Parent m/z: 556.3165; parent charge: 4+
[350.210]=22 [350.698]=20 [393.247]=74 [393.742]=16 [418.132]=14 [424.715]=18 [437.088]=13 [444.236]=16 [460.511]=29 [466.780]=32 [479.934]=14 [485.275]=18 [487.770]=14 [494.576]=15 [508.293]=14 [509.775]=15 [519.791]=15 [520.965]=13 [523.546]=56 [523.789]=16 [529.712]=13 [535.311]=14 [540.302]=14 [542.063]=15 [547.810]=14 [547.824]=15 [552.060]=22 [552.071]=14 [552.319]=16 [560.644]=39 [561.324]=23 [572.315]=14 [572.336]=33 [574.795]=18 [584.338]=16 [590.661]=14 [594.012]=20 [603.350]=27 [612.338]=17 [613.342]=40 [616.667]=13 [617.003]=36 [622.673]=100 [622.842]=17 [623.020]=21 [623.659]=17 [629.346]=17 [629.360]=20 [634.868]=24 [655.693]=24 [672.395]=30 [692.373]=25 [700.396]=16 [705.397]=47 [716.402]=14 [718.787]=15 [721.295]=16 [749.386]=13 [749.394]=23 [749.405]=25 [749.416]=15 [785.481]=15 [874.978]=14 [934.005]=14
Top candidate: RTWKGAIFGGFKSKDSVPKL
Probability: 0.99
Modifications: none | Formula: C104H164N28O26 | Calculated mass: 2221.2372 Da | Error: -0.1 ppm | Cleavages seen: 10 of 19 | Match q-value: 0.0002 | Precursor neutral mass: 2221.237 Da
Interpreted peaks:
* 350.698 = b6²⁺
* 393.742 = y7²⁺
* 444.236 = b3
* 508.293 = y14³⁺
* 552.060 = prec-NH3⁴⁺
* 560.644 = b15³⁺
* 572.336 = b4
* 603.350 = y11²⁺
* 622.673 = b17³⁺
* 622.842 = y12-H2O²⁺
* 629.346 = b5
* 655.693 = y18³⁺
* 672.395 = a6
* 700.396 = b6
* 705.397 = y13²⁺
* 874.978 = b16-H2O²⁺

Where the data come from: Sample species: Mus musculus. Experimental condition: material: liver; extract: endogenous peptide extract. There was no protease digestion in this experiment. Recorded on timsTOF HT.